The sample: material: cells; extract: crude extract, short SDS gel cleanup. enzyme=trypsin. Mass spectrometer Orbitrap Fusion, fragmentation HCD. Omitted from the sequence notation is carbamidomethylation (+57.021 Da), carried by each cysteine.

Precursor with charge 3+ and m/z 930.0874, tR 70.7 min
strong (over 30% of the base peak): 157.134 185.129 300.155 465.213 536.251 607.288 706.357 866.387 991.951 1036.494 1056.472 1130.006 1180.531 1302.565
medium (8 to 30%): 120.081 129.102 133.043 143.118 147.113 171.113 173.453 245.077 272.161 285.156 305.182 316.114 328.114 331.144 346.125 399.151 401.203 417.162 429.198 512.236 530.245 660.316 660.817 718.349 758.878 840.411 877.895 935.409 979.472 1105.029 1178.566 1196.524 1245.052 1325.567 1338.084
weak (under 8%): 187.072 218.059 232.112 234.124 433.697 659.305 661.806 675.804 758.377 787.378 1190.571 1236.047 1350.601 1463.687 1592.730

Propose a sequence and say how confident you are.
1. LADETFELDRCIECGICVAACGTK - secure, 99%

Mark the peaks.
120.08 Imm-F | 129.10 y1-H2O | 133.04 Imm-C(cam) | 143.12 internal-GI-CO | 147.11 y1 | 157.13 a2 | 171.11 internal-GI | 185.13 b2 | 187.07 internal-AD | 218.06 internal-CG | 245.08 internal-DE | 272.16 a3 | 300.16 b3 | 305.18 y3 | 316.11 internal-ADE | 328.11 internal-DET-H2O | 331.14 internal-CGI | 346.13 internal-DET | 401.20 a4 | 417.16 internal-ADET | 429.20 b4 | 433.70 y8 2+ | 465.21 y4 | 512.24 b5-H2O | 530.25 b5 | 536.25 y5 | 607.29 y6 | 659.31 b6-H2O | 675.80 b11 2+ | 706.36 y7 | 866.39 y8 | 877.90 y15 2+ | 935.41 y16 2+ | 979.47 y9 | 991.95 y17 2+ | 1036.49 y10 | 1056.47 y18 2+ | 1130.01 y19 2+ | 1180.53 y20 2+ | 1190.57 b10 | 1196.52 y11 | 1236.05 y21-H2O 2+ | 1245.05 y21 2+ | 1302.57 y22 2+ | 1325.57 y12 | 1338.08 y23 2+ | 1350.60 b11 | 1463.69 b12 | 1592.73 b13

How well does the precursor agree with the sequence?
The computed m/z is 930.0851; the error is therefore +2.4 ppm.

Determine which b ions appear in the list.
b2, b3, b4, b5, b10, b11, b12 and b13.